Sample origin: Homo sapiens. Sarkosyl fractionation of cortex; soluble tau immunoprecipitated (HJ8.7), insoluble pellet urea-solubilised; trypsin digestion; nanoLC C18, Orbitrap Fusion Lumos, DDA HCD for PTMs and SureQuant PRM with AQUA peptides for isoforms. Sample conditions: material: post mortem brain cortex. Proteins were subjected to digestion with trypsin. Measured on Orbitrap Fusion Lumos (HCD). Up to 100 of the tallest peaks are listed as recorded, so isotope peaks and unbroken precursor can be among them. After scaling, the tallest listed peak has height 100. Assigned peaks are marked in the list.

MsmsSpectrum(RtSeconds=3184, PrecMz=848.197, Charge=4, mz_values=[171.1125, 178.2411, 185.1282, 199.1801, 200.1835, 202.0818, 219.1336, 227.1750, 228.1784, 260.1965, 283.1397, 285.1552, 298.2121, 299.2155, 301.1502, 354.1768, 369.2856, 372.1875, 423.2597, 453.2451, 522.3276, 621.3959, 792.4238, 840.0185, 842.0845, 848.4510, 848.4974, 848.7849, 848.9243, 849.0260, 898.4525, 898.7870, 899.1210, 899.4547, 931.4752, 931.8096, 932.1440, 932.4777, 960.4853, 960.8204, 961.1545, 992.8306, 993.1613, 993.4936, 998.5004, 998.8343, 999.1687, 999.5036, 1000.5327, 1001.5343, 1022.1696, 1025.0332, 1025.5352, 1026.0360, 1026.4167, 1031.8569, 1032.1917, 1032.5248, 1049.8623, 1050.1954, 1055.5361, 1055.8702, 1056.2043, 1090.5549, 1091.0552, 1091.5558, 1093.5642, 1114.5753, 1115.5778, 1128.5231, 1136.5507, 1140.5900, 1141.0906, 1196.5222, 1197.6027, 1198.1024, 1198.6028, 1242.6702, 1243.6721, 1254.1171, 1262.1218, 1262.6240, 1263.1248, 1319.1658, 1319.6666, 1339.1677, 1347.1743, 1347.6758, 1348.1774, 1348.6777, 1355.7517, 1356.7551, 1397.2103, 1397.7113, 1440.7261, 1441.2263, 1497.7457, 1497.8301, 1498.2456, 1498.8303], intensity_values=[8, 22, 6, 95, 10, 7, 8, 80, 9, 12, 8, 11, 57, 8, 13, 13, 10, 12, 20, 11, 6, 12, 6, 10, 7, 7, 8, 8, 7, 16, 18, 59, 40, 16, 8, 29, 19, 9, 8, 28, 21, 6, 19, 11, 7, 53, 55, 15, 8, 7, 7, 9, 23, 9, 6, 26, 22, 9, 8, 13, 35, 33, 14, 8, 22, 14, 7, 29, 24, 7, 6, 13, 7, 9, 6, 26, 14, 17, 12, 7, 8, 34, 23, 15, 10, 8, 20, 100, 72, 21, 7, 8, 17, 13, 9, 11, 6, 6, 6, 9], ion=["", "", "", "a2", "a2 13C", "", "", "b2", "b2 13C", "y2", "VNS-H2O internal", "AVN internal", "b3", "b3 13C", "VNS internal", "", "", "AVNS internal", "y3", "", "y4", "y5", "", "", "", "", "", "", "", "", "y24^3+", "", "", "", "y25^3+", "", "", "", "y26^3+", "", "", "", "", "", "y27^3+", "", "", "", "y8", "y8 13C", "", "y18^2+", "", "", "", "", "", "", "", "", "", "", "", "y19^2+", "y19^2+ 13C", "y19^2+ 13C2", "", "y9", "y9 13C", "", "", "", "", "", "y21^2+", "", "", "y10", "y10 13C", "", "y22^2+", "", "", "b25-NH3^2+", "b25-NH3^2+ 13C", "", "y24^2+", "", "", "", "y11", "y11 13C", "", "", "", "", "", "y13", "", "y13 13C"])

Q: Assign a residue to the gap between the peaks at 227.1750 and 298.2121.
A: A residue mass of 71.0371, that of alanine (A), matches the observed gap of 71.0371.

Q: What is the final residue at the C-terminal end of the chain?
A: The residue is lysine (K).

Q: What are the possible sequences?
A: ILAVNSVGLEDVMHEDAVAALKNTYDVVYLK
Assignment confidence: 0.99
Alternative assignments: nothing close

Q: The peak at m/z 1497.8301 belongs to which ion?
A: m/z 1497.8301 represents y13, namely the last 13 residues (AALKNTYDVVYLK), charge 1+.

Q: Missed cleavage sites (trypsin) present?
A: Yes: after K22 (1 in all).

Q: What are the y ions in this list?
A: y2, y3, y4, y5, y8, y9, y10, y11, y13, y18, y19, y21, y22, y24, y25, y26 and y27.

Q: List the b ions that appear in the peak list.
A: b2 and b3.